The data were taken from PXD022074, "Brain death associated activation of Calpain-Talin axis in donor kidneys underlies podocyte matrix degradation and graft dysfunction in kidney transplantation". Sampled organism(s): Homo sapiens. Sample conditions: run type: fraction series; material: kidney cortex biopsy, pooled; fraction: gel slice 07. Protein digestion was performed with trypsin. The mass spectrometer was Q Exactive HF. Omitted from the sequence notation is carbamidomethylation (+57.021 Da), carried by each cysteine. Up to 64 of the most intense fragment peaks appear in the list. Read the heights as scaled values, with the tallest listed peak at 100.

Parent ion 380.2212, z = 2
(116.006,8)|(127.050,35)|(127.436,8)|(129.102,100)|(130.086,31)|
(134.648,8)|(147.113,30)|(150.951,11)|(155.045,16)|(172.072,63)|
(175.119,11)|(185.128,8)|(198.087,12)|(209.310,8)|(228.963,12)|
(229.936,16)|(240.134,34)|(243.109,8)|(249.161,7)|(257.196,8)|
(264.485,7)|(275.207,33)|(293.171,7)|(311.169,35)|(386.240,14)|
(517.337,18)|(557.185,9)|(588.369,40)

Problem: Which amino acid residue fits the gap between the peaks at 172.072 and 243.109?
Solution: Delta = 71.037; match: alanine (A) (residue mass 71.037).

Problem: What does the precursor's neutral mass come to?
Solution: The expression (m/z − 1.00728) × 2 evaluates to 758.428 Da.

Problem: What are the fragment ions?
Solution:
129.102	y(1)-H2O
130.086	y(1)-NH3
147.113	y(1)
155.045	b(2)-NH3
172.072	b(2)
185.128	int. AL
243.109	b(3)
257.196	y(2)-H2O
275.207	y(2)
386.240	y(3)-H2O
517.337	y(4)
588.369	y(5)

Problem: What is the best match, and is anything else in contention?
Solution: GNALEKK (98%)